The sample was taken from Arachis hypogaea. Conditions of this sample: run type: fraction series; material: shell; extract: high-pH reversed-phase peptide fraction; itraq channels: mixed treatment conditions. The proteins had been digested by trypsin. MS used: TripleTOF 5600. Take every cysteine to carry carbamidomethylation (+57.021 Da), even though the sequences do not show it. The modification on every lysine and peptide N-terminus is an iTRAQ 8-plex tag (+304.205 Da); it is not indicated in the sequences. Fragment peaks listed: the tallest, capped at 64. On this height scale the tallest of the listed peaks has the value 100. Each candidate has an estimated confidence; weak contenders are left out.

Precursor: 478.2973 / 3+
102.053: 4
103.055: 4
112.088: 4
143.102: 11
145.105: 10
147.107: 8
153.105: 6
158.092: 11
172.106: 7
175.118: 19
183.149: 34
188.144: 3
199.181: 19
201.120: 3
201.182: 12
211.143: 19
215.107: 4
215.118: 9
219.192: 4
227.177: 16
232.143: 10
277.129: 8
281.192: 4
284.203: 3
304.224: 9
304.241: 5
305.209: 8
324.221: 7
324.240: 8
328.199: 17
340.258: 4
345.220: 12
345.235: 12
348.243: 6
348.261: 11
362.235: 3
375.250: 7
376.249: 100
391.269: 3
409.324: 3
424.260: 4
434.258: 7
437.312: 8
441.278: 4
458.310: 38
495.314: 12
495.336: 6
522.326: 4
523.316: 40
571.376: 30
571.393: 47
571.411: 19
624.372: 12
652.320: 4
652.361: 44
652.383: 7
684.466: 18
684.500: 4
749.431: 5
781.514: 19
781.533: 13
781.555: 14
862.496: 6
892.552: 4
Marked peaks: 112.088 imm R-NH3, 158.092 y1-NH3, 175.118 y1, 183.149 internal-PI-CO, 199.181 internal-IL-CO, 211.143 internal-PI, 215.118 y2-NH3, 227.177 internal-IL, 232.143 y2, 328.199 y3-NH3, 340.258 internal-ILL, 345.220 y3, 348.261 a1, 376.249 b1, 391.269 y7^2, 437.312 internal-PILL, 441.278 y4-NH3, 458.310 y4, 495.314 a2, 523.316 b2, 571.393 y5, 624.372 a3, 652.361 b3, 684.466 y6, 781.533 y7, 862.496 b5, 892.552 y8-H2O
Candidate: AFEPILLLGR
Confidence: 99%
Other possibilities: -
Molecular formula: C61[13C]7H113N16[15N]O16
Calculated mass: 1431.8756 Da
Mass error: -3.9 ppm
Matched intensity: 65%
Bonds covered: 9 of 9
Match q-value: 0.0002
Observed mass: 1431.870 Da
Order taken from the database: none